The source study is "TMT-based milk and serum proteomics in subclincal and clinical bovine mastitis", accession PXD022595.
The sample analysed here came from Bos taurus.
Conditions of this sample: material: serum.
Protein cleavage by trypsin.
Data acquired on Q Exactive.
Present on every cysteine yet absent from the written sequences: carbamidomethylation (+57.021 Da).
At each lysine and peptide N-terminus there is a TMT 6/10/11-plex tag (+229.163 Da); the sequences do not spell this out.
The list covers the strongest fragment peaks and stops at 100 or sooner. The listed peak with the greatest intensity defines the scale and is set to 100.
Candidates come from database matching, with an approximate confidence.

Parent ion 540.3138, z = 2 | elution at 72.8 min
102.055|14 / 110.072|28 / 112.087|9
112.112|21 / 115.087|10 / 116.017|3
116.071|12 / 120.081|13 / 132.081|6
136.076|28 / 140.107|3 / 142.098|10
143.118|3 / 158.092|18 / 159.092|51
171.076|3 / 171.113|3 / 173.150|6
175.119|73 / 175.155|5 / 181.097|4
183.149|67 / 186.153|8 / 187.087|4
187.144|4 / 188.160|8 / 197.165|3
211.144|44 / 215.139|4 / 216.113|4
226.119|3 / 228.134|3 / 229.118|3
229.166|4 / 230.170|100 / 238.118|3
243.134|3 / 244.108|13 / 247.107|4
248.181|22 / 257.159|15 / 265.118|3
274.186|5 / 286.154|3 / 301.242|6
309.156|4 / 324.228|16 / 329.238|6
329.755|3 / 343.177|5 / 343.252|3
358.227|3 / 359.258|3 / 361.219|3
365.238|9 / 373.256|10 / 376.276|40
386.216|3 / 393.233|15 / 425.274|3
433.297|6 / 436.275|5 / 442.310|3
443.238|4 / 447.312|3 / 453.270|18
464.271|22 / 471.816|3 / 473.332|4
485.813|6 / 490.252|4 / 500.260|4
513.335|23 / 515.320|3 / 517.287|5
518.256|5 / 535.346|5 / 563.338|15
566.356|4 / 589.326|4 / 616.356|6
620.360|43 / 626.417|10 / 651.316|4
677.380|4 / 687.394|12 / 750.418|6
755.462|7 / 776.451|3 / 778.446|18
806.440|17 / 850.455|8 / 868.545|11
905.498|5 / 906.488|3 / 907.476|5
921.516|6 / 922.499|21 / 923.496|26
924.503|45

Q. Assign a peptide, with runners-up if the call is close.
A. {"YAVGWVR": "99%"}

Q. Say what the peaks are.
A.
immonium R-NH3 112.087
immonium Y 136.076
y1-NH3 158.092
immonium W 159.092
y1 175.119
int. AVG 228.134
whole tag 230.170
y2-NH3 257.159
y2 274.186
int. VGW 343.177
a1 365.238
b1 393.233
a2 436.275
y3-NH3 443.238
b2 464.271
y4-NH3 500.260
y4 517.287
a3 535.346
b3 563.338
y5 616.356
b4 620.360
y6 687.394
a5 778.446
b5 806.440

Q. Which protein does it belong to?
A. Ig heavy chain variable region (A0A6B9SDY5), residues 32 to 38 (shared; other genes: 4).

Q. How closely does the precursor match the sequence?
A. That is an error of +0.4 ppm, since the calculated m/z is 540.3136.